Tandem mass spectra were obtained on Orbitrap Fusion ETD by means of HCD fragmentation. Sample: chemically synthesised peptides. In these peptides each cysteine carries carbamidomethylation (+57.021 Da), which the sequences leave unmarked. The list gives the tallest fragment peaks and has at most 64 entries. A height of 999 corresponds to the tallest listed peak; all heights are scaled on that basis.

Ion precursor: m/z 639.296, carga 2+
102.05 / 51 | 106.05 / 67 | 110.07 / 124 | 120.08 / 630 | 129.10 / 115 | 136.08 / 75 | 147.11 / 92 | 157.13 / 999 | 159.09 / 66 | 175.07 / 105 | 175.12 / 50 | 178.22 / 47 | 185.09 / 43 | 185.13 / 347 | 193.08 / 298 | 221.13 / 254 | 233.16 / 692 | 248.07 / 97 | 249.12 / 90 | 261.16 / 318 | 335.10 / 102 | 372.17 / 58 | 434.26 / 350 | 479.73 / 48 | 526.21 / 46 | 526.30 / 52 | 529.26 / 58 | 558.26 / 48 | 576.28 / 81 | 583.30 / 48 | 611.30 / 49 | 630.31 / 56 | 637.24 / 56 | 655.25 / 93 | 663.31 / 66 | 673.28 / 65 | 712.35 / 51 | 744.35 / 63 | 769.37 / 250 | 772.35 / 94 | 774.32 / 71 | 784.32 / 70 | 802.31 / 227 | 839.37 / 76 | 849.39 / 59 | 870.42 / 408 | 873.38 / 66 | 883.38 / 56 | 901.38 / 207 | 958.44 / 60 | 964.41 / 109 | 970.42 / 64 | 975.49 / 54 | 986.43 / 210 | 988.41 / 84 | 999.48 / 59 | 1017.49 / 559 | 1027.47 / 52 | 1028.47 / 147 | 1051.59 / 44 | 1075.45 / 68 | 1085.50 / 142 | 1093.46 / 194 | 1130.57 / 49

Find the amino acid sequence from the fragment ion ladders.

With m/z 639.296 and charge 2+, the precursor has a neutral mass of 1276.577 Da.

The y ions, taken from the C-terminus, build up from water plus a proton (19.018):
y1 106.05: +87.03 = S
y2 193.08: +87.03 = S
y 576.28: +383.20 = a stretch of undetermined residues
y 663.31: +87.03 = S
y 849.39: +186.08 = W
y 964.41: +115.02 = D
y 1093.46: +129.05 = E
The gap from the last y ion to the whole peptide (MH+) is 184.12, which corresponds to a gap that fits A + L/I (order open)

b series, read from the N-terminus, beginning at a proton (1.007):
b2 185.13: +184.12 = a gap that fits A + L/I (order open)
b 839.37: +654.24 = a stretch of undetermined residues
b 986.43: +147.06 = F
b 1085.50: +99.07 = V
Subtracting water and the last b ion from MH+: 174.07 = perhaps S + S

b 839.37 plus y 576.28 differs from the neutral mass plus two protons by 137.06 = H

Result: <184.12>EDWSHFVSS, incomplete where a mass is shown.

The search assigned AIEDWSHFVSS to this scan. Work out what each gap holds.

The gap of 184.12 is AI, calculated 184.121.
The whole peptide comes to 1276.572 Da, against 1276.577 measured.

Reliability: 0.99
Annotation:
- a2, 157.13
- F immonium, 120.08
- b2, 185.13
- y2, 193.08
- b8, 986.43
- y9, 1093.46
- b9, 1085.50
- H immonium, 110.07
- y8, 964.41
- y2-H2O, 175.07
- y5, 576.28
- b7, 839.37
- y9-H2O, 1075.45
- y1, 106.05
- y6, 663.31
- W immonium, 159.09
- a8, 958.44
- y7, 849.39
- SHF internal, 372.17
- E immonium, 102.05
- DWSH internal, 526.21